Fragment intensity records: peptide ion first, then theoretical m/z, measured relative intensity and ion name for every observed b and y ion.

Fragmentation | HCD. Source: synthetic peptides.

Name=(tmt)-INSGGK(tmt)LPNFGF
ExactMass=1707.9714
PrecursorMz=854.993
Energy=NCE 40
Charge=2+
• 166.086, 7 y1
• 223.108, 9 y2
• 343.254, 92 b1
• 370.176, 7 y3
• 457.297, 53 b2
• 484.219, 2 y4
• 508.319, 100 b6++
• 526.311, 2 y7++
• 544.329, 25 b3
• 564.861, 56 b7++
• 581.272, 21 y5
• 583.332, 2 y9++
• 601.351, 20 b4
• 613.387, 5 b8++
• 658.372, 30 b5
• 670.409, 40 b9++
• 694.356, 5 y6
• 743.943, 5 b10++
• 772.453, 3 b11++
• 1015.630, 15 b6
• 1051.614, 2 y7
• 1108.635, 2 y8
• 1128.714, 3 b7
• 1165.657, 5 y9
• 1252.689, 2 y10
• 1366.732, 4 y11
END

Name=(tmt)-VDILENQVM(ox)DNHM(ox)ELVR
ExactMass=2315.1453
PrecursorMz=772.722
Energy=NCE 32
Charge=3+
• 175.119, 35 y1
• 274.187, 10 y2
• 329.239, 9 b1
• 387.271, 15 y3
• 444.266, 39 b2
• 457.729, 8 y7++
• 515.243, 5 y8++
• 516.314, 18 y4
• 557.350, 73 b3
• 588.760, 9 y9++
• 638.295, 6 y10++
• 663.349, 16 y5
• 670.434, 100 b4
• 759.345, 2 y12++
• 799.476, 92 b5
• 823.867, 1 y13++
• 827.409, 6 b12++
• 880.409, 2 y14++
• 900.927, 2 b13++
• 913.519, 46 b6
• 936.951, 1 y15++
• 994.464, 2 y16++
• 1021.990, 3 b15++
• 1029.478, 14 y8
• 1041.578, 43 b7
• 1071.524, 3 b16++
• 1140.646, 13 b8
• 1176.514, 16 y9
• 1275.582, 6 y10
• 1287.682, 2 b9
• 1402.708, 3 b10
• 1516.751, 2 b11
END

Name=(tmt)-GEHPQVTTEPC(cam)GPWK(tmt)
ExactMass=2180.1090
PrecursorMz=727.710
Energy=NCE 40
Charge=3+
• 277.150, 10 b3++
• 287.192, 4 b1
• 325.677, 5 b4++
• 330.208, 7 y3++
• 376.276, 49 y1
• 389.706, 56 b5++
• 416.234, 46 b2
• 438.734, 1 y5++
• 439.240, 11 b6++
• 487.260, 3 y6++
• 489.764, 1 b7++
• 540.288, 1 b8++
• 553.293, 100 b3
• 562.355, 16 y2
• 650.346, 3 b4
• 659.408, 22 y3
• 716.429, 32 y4
• 778.405, 11 b5
• 876.460, 13 y5
• 877.473, 8 b6
• 973.513, 21 y6
• 978.521, 2 b7
• 1079.568, 1 b8
• 1203.603, 2 y8
• 1208.611, 1 b9
END

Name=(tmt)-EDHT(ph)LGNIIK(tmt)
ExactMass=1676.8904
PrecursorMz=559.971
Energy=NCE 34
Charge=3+
• 306.153, 12 b3++
• 359.213, 3 b1
• 376.276, 97 y1
• 396.660, 28 b4++
• 453.202, 6 b5++
• 474.240, 24 b2
• 481.713, 9 b6++
• 489.360, 100 y2
• 538.734, 22 b7++
• 595.276, 3 b8++
• 602.444, 26 y3
• 611.299, 19 b3
• 716.487, 15 y4
• 773.508, 35 y5
END

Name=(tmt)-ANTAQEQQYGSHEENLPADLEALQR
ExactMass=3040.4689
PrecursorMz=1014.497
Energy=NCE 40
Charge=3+
• 175.119, 65 y1
• 301.207, 30 b1
• 303.178, 10 y2
• 415.250, 33 b2
• 416.262, 15 y3
• 487.299, 60 y4
• 516.298, 62 b3
• 587.335, 89 b4
• 616.341, 11 y5
• 715.394, 86 b5
• 729.425, 100 y6
• 837.389, 5 b13++
• 844.436, 81 b6
• 901.911, 3 b14++
• 915.489, 8 y8
• 972.495, 51 b7
• 1012.542, 96 y9
• 1100.553, 40 b8
• 1125.626, 15 y10
• 1239.669, 14 y11
• 1263.617, 11 b9
• 1320.638, 10 b10
• 1368.712, 19 y12
• 1407.670, 10 b11
• 1497.754, 12 y13
END